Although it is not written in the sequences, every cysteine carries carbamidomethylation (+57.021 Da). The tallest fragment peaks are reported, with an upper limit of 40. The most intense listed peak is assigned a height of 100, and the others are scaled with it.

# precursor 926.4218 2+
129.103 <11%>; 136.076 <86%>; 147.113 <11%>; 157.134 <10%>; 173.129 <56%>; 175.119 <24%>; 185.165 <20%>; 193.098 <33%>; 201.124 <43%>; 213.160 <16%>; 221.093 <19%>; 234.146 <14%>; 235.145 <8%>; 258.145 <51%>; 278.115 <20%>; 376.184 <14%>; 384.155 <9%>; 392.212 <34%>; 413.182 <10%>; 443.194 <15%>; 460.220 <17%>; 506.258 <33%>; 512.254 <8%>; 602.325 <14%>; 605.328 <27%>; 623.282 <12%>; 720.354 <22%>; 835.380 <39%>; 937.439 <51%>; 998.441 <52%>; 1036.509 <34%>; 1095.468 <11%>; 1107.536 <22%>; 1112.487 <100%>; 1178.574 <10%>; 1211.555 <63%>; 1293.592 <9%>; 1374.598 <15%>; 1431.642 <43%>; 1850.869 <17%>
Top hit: SLGYGYVNYDDVNSASK (99%)
Precursor mass error: -1.7 ppm; Intensity explained: 73%; Backbone bonds with an ion: 13 of 16; Organism: Trypanosoma brucei
Assigned peaks: y1-H2O = 129.103; immonium Y = 136.076; y1 = 147.113; a2 = 173.129; GY-CO internal = 193.098; b2 = 201.124; GY internal = 221.093; y2 = 234.146; b3 = 258.145; NY internal = 278.115; YGY internal = 384.155; y4 = 392.212; b5-H2O = 460.220; y5 = 506.258; y6 = 605.328; b6-H2O = 623.282; y7 = 720.354; y8 = 835.380; y9 = 998.441; y10-NH3 = 1095.468; y10 = 1112.487; y11 = 1211.555; y13 = 1431.642

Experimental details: Species: Trypanosoma brucei. The sample: material: cells; time: bloodstream form. Proteolytic enzyme: trypsin. These spectra were measured on Q Exactive. Fragments with a clear isotope pattern were recalculated as singly charged ions.